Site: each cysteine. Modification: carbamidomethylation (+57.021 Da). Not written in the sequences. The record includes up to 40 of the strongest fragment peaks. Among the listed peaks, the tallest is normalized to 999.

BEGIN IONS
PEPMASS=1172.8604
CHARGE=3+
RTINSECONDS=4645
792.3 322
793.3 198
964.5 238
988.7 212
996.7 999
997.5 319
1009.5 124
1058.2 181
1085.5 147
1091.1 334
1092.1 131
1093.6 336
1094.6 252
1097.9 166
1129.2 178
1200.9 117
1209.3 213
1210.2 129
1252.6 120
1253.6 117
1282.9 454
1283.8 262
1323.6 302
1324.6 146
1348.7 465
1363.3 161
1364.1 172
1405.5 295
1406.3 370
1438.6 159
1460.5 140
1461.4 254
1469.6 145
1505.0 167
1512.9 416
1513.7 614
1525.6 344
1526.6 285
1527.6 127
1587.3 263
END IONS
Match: MDVFSQNMFCAGHPSLKQDACQGDSGGVFAVR
Confidence in the match: probable, 90%
Mods: only the fixed ones | Calculated mass: 3515.5479 Da | Mass error: +3.3 ppm | From protein: Complement C1r subcomponent (C1R, P00736) | Position in protein: 630-661 | Species: Homo sapiens | Precursor neutral mass: 3515.559 Da
Peak labels:
mz,ion
792.3,y8
964.5,y10
1252.6,y12
1323.6,y13
1438.6,y14
996.7,y19++
1093.6,y21++
1129.2,y22++
1209.3,y23++
1282.9,y24++
1405.5,y26++
1469.6,y27++
1512.9,y28++
1091.1,y30+++
1525.6,b13
1097.9,b19++
1363.3,b24++
1406.3,b25++
1058.2,b29+++ or y29+++
793.3,y8 isotope
1253.6,y12 isotope
1324.6,y13 isotope
1526.6,b13 isotope

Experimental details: This sample is of Homo sapiens origin. Peptides were generated by digestion with trypsin. The peptide ions were fragmented by CID; the mass spectrometer was LTQ Orbitrap Elite. The fragment scans are low resolution (about ±0.5 m/z).